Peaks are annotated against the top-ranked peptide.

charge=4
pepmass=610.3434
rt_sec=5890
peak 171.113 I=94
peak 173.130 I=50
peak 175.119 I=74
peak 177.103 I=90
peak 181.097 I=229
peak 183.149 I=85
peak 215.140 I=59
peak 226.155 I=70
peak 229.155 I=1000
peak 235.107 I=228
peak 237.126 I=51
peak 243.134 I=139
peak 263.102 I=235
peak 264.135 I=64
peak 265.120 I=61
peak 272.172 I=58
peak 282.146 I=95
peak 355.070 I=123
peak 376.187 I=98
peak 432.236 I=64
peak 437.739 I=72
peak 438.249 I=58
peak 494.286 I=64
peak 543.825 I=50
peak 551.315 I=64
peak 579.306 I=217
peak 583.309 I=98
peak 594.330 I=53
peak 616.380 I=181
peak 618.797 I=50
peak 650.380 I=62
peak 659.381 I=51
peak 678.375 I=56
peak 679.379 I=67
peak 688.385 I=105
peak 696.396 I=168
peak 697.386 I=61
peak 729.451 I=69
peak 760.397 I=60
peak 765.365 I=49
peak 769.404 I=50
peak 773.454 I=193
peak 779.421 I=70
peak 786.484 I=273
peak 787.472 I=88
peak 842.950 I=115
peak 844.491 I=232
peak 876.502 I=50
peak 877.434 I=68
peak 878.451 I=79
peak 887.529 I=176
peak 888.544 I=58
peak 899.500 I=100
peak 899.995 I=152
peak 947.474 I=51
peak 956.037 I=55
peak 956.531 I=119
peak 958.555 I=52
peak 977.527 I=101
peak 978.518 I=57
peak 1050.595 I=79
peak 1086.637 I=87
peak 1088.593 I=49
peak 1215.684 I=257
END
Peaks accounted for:
| m/z | ion |
|---|---|
| 226.155 | b2 |
| 229.155 | y2 |
| 437.739 | b8++ |
| 438.249 | b12+++ |
| 494.286 | b9++ |
| 543.825 | b10++ |
| 551.315 | b5 |
| 583.309 | internal PKDEI |
| 688.385 | b6 |
| 696.396 | internal PKDEIL |
| 842.950 | b15++ |
| 899.500 | b16++ |
| 899.995 | b16++ iso1 |
| 956.037 | b17++ |
| 956.531 | b17++ iso1 |
| 1086.637 | b10 |
| 1215.684 | b11 |
Candidate sequences:
- KPLPDHVSIVEPKDEILPTTPI 99%
Theoretical neutral mass: 2437.3468 Da; Mass error: -1.0 ppm; Matched intensity: 36%; Backbone bonds with an ion: 12 of 21; Species: Mus musculus; Measured neutral mass: 2437.344 Da; Peptide ends: one end was not made by the enzyme

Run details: Material from Mus musculus was analysed. Cleaved with trypsin. Note that the data were acquired on Orbitrap Exploris 480 with HCD fragmentation.